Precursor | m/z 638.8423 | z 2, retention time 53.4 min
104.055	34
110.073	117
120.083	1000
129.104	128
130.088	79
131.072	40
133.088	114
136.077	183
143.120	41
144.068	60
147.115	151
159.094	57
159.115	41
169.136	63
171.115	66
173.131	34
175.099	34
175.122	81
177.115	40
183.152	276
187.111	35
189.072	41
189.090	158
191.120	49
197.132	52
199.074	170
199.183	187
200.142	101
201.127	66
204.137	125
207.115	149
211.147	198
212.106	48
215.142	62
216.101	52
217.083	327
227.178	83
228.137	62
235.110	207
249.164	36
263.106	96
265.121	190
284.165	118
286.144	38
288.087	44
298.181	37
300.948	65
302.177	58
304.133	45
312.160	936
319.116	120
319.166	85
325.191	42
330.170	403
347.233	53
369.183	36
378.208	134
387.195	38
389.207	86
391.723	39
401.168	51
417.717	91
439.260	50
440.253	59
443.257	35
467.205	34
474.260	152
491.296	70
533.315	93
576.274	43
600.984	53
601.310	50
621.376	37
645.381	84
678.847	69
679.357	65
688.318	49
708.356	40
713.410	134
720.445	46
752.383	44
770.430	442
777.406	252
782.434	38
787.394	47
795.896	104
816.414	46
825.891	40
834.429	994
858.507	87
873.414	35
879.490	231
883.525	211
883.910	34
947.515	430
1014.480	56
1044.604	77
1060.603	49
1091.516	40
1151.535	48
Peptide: DTIIGPM[+15.9949]WSLK
ID confidence: secure
Modifications: oxidation on M7; Monoisotopic mass: 1275.6533 Da; Precursor error: +13.1 ppm; Explained intensity: 44%; Cleavages seen: 7 of 10; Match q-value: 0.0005; Neutral mass: 1275.670 Da; Order not shown by the fragments: D1-T2, P6-M7, S9-L10
Fragment ions: imm(M) = 104.055 | y1-H2O = 129.104 | y1-NH3 = 130.088 | y1 = 147.115 | imm(W) = 159.094 | a2 = 189.090 | b2-H2O = 199.074 | b2 = 217.083 | a3 = 302.177 | b3-H2O = 312.160 | b3 = 330.170 | y3 = 347.233 | y6(2+) = 389.207 | y7(2+) = 417.717 | b4 = 443.257 | y8(2+) = 474.260 | y4 = 533.315 | y6-CH4SO = 713.410 | y7-CH4SO = 770.430 | y6 = 777.406 | y7-H2O = 816.414 | y7 = 834.429 | y8 = 947.515 | y9 = 1060.603

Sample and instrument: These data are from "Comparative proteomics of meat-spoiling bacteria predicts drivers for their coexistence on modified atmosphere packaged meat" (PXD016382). Five meat-spoiling bacteria (Brochothrix thermosphacta and four lactic acid bacteria of the genera Carnobacterium and Leuconostoc) were grown in a meat simulation medium under constant aeration with air, 100% N2, 30% CO2/70% O2 or 30% CO2/70% N2. The study asks how oxygen and carbon dioxide reshape each species' proteome, using label-free quantitative proteomics of exponential-phase cells from triplicate cultures. Recorded for this sample: material: bacterial cells; medium: meat simulation medium; time: exponential growth phase. The digestion used trypsin. Measured on Q Exactive HF-X (HCD).